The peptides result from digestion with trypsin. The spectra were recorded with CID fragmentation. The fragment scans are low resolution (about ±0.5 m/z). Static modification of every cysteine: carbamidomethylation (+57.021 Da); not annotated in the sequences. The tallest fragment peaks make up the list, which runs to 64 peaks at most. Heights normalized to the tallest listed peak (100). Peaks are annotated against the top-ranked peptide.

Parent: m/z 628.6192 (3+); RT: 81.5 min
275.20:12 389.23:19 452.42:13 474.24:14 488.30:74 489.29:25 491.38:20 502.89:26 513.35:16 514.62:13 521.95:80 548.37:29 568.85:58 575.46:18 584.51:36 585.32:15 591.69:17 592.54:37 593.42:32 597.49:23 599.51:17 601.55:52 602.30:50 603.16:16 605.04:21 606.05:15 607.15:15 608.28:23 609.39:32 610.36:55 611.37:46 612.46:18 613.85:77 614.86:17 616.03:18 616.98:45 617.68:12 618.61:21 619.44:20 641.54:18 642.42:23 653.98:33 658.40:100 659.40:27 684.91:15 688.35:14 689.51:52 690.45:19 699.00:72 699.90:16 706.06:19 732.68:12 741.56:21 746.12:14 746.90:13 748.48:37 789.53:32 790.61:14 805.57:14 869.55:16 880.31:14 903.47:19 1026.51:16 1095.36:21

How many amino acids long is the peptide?
It has 19 residues.

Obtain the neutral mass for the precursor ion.
It is 1882.836 Da, since (m/z − 1.00728) × 3 gives that value.

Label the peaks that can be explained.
[(275.20, "y3"), (389.23, "y4"), (488.30, "y5"), (601.55, "y6"), (658.40, "y7"), (789.53, "y8"), (903.47, "y10"), (452.42, "y10^2"), (502.89, "y11^2"), (584.51, "y12^2"), (706.06, "y14^2"), (741.56, "y15^2"), (474.24, "b5"), (602.30, "b6"), (880.31, "b8"), (491.38, "b9^2"), (548.37, "b11^2"), (613.85, "b12^2"), (699.00, "b14^2"), (748.48, "b15^2"), (869.55, "b18^2"), (805.57, "y16^2 or b16^2"), (489.29, "y5 M+1"), (603.16, "b6 M+1"), (659.40, "y7 M+1"), (790.61, "y8 M+1")]

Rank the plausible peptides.
1. GGCQAQDYTGGMGIVNGAK (almost certain, 99%)

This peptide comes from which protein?
Adipocyte enhancer-binding protein 1 (AEBP1, Q8IUX7), residues 832 to 850.